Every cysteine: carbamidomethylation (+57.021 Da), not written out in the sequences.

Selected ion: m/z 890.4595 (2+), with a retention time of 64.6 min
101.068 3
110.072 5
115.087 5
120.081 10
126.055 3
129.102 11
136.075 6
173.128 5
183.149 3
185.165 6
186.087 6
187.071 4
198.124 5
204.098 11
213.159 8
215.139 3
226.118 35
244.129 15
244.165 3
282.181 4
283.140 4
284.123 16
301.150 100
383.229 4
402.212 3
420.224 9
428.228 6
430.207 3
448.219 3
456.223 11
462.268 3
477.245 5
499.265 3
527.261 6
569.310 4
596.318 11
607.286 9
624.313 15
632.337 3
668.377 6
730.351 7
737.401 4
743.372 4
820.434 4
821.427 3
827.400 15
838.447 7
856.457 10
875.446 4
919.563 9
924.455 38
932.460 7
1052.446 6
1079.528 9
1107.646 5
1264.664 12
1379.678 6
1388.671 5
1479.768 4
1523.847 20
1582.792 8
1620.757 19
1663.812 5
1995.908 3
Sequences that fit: {"IVSTPPGGFPPPQGFPQG": "strong"}
Modified residues: none
Chemical formula: C84H122N20O23
Monoisotopic mass: 1778.8992 Da
Mass error: +3.0 ppm
Bond coverage: 8 of 17
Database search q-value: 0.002
Protein match: DAZ-associated protein 1 (Dazap1, Q9JII5)
Protein positions: 266-283
Precursor neutral mass: 1778.904 Da
Ion assignments: 120.081 is imm. F, 185.165 is a2, 186.087 is y2-H2O, 187.071 is y2-NH3, 198.124 is int(PQ-CO), 204.098 is y2, 213.159 is b2, 226.118 is int(PQ), 282.181 is b3-H2O, 283.140 is y3-H2O, 284.123 is y3-NH3, 301.150 is y3, 383.229 is b4-H2O, 420.224 is int(PPPQ), 430.207 is y4-H2O, 448.219 is y4, 456.223 is int(PPGGF), 477.245 is int(PPPQG), 527.261 is int(PPQGF), 624.313 is int(PPPQGF), 730.351 is y7, 827.400 is y8, 838.447 is b9-H2O, 856.457 is b9, 924.455 is y9, 1379.678 is y14, 1479.768 is b15

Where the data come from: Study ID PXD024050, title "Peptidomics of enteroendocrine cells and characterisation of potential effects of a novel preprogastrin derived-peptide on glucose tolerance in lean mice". The analysed material came from Mus musculus. Digestion: none; peptides measured without protease treatment. Source instrument: Q Exactive.